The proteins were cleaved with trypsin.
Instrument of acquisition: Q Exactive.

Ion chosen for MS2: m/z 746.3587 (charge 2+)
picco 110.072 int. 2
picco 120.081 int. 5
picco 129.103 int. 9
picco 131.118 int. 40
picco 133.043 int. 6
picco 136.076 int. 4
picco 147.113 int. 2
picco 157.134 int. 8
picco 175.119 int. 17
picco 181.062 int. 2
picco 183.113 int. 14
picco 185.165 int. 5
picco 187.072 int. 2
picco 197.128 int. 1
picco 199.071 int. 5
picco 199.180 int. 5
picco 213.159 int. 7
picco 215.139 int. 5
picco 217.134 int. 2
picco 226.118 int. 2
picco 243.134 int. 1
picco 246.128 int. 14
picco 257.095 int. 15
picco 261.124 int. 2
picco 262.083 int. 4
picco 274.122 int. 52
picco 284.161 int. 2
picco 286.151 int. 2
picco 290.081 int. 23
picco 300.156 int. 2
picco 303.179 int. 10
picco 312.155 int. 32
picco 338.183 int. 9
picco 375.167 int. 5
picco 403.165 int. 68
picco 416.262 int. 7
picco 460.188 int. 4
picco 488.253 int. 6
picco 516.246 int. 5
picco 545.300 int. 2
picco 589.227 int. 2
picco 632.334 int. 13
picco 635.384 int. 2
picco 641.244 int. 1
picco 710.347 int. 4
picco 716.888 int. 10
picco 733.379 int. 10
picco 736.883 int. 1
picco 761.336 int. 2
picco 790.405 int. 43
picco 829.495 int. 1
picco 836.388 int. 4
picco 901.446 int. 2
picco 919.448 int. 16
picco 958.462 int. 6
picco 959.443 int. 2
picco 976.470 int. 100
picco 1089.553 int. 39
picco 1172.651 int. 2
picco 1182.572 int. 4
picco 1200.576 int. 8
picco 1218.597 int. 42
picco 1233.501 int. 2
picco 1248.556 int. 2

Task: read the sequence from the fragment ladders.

From precursor m/z 746.3587 and charge 2+, the neutral mass comes to 1490.703 Da.

The y series is read from the C-terminus and starts from water plus a proton (19.018):
y1 175.119: +156.101 = R
y2 303.179: +128.060 = Q
y3 416.262: +113.083 = L/I
y4 545.300: +129.038 = E
y5 632.334: +87.034 = S
y6 733.379: +101.045 = T
y7 790.405: +57.026 = G
y8 919.448: +129.043 = E
y9 976.470: +57.022 = G
y10 1089.553: +113.083 = L/I
y11 1218.597: +129.044 = E
Last y ion to MH+: 273.11 = a mass that would fit C(+57.02) + L/I, or S + W

Reading from the N-terminal end, the b series starts at a proton (1.007):
b2 274.122: +273.115 = a mass that would fit C(+57.02) + L/I, or S + W
b3 403.165: +129.043 = E
b4 516.246: +113.081 = L/I

Partial sequence: [gap 273.115]ELGEGTSELQR. L = Leu or Ile.

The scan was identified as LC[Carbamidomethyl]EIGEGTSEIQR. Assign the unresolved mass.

LC[Carbamidomethyl] accounts for the 273.115 gap (calc. 273.115).
Calculated mass 1490.704 Da; observed 1490.703 Da.

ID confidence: confident
Ions assigned: 175.119 is y1+, 303.179 is y2+, 416.262 is y3+, 545.300 is y4+, 632.334 is y5+, 733.379 is y6+, 790.405 is y7+, 919.448 is y8+, 976.470 is y9+, 1089.553 is y10+, 1218.597 is y11+, 274.122 is b2+, 403.165 is b3+, 516.246 is b4+, 286.151 is y2-NH3+, 901.446 is y8-H2O+, 958.462 is y9-H2O+, 959.443 is y9-NH3+, 1200.576 is y11-H2O+, 246.128 is a2+, 375.167 is a3+, 488.253 is a4+, 187.072 is internal GE, 215.139 is internal EI-CO, 243.134 is internal EI, 290.081 is internal C[Carbamidomethyl]E, 300.156 is internal EIG, 460.188 is internal C[Carbamidomethyl]EIG, 133.043 is Imm-C(cam)